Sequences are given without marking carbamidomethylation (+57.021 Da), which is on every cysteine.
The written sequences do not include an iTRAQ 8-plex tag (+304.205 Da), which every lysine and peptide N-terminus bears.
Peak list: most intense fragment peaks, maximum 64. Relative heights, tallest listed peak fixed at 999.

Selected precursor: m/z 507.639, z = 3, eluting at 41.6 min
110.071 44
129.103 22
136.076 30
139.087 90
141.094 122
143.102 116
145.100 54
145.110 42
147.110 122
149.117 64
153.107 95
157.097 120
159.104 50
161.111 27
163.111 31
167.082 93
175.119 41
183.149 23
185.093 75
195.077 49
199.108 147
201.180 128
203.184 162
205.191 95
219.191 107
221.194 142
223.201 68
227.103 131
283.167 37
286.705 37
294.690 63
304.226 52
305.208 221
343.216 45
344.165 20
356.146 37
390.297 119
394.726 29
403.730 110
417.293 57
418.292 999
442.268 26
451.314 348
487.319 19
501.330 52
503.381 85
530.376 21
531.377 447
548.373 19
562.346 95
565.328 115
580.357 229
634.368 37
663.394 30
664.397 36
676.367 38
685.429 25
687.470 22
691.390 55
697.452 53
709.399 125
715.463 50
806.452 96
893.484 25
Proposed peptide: LLPSPEEK
Estimated confidence: 0.99
Modified residues: only the fixed ones
Elemental formula: C55[13C]14H117N15[15N]2O20
Calculated monoisotopic mass: 1519.9071 Da
Explained intensity: 57%
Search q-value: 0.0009
Source protein: Titin (A0A480SN35)
Position in protein: 4435-4442
Taxon: Sus scrofa
Precursor neutral mass: 1519.895 Da
Peptide ends: one end was not made by the enzyme
Residues whose order the peaks leave open: none
Annotated peaks: b1 418.29; b2 531.38; y1 451.31; y2 580.36; internal-PE-CO 199.11; internal-PE 227.10; y3 709.40; internal-PS-CO 157.10; a1 390.30; y4^2 403.73; y4 806.45; y2-H2O 562.35; internal-PS-H2O 167.08; a2 503.38; internal-PS 185.09; y3-H2O 691.39; b4-H2O 697.45; b4 715.46; internal-PEE 356.15; y4-H2O^2 394.73; y5 893.48; a4 687.47

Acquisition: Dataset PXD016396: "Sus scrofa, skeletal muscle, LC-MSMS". The biological material was derived from Sus scrofa domesticus. Sample details: run type: fraction series; strain: Duroc x Landrace x Large White crossbred; material: longissimus dorsi skeletal muscle; multiplexed diets: control (1.31% lysine), lysine deficiency (0.83% lysine), lysine rescue, pooled reference; fraction: 10. The peptides come from proteins digested with trypsin. Acquisition details: instrument Orbitrap Fusion, fragmentation HCD.